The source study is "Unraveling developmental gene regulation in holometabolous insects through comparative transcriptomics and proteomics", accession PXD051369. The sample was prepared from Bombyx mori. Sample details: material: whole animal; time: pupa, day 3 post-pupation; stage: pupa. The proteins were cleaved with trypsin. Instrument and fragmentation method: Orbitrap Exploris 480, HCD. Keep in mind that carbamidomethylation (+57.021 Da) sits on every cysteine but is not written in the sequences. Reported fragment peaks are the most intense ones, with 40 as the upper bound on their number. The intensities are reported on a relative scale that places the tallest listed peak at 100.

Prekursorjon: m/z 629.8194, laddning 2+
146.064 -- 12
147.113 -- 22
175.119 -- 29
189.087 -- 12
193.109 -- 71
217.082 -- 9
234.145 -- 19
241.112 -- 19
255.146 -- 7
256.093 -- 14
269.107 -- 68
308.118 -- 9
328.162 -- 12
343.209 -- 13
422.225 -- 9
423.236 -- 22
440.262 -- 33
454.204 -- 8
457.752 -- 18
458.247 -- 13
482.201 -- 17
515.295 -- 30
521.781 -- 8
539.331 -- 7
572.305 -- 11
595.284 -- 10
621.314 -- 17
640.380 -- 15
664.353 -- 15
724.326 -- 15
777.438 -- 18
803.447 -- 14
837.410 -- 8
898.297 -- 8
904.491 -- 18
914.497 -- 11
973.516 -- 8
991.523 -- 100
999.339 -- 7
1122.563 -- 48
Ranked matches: {"DTGAHIEISTSK": 0.99}
Mass error: +3.3 ppm
Bonds covered: 9 of 11
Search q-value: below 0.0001
Source protein: K Homology domain-containing protein (A0A8R2QUL6)
Protein's organism: Bombyx mori
Observed mass: 1257.624 Da
Peak assignments: y1 = 147.11, y2 = 234.15, y8^2 = 457.75, y7 = 777.44, b5 = 482.20, b7 = 724.33, y6 = 664.35, b3-H2O = 256.09, a2 = 189.09, y8 = 914.50, y11^2 = 572.31, b6 = 595.28, y4 = 422.23, b2 = 217.08, y10^2 = 521.78, b8 = 837.41, a5 = 454.20
Probable co-eluting peptide: HMSTYTVPPAR, 2+, precursor 630.32. Ions: y1 = 175.12, b2 = 269.11, y3 = 343.21, y4 = 440.26, y5 = 539.33, y6 = 640.38, y7 = 803.45, y8 = 904.49, y9 = 991.52, y10 = 1122.56